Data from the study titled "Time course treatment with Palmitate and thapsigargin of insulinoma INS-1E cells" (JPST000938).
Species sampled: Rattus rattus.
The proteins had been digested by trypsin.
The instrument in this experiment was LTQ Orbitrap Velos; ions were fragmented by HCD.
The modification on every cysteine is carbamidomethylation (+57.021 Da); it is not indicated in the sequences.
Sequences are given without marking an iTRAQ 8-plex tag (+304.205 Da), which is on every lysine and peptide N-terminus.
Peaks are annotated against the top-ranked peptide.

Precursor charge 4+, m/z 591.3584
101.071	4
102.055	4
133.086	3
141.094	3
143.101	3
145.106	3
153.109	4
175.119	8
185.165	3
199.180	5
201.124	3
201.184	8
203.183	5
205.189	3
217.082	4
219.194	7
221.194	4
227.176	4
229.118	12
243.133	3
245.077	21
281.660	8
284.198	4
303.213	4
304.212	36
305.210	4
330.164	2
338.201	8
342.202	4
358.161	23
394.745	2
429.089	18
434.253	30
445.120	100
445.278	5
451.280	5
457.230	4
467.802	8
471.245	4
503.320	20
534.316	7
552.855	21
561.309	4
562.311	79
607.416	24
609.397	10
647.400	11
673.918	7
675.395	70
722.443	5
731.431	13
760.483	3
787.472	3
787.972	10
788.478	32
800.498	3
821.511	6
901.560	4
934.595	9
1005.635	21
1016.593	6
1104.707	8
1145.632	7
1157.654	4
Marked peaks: 175.119 is y1, 607.416 is y2, 304.212 is y2^2, 722.443 is y3, 821.511 is y4, 934.595 is y5, 467.802 is y5^2, 1005.635 is y6, 503.320 is y6^2, 1104.707 is y7, 552.855 is y7^2, 609.397 is y8^2, 673.918 is y9^2, 731.431 is y10^2, 787.972 is y11^2, 434.253 is b1, 562.311 is b2, 675.395 is b3, 788.478 is b4, 901.560 is b5, 1016.593 is b6, 1145.632 is b7, 534.316 is a2, 647.400 is a3, 760.483 is a4, 199.180 is internal-LL-CO, 201.124 is internal-LD-CO, 217.082 is internal-DE-CO, 227.176 is internal-LL, 229.118 is internal-LD, 243.133 is internal-EL, 245.077 is internal-DE, 284.198 is internal-LVA, 342.202 is internal-LLD, 358.161 is internal-LDE, 457.230 is internal-DELV, 471.245 is internal-LLDE, 101.071 is imm. Q, 102.055 is imm. E, 305.210 is tag ion
Top hit: EQLLLDELVALVDKR (confidence 99%)
Mass error: -2.0 ppm; Bond coverage: 14 of 14; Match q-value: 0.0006; Measured neutral mass: 2361.404 Da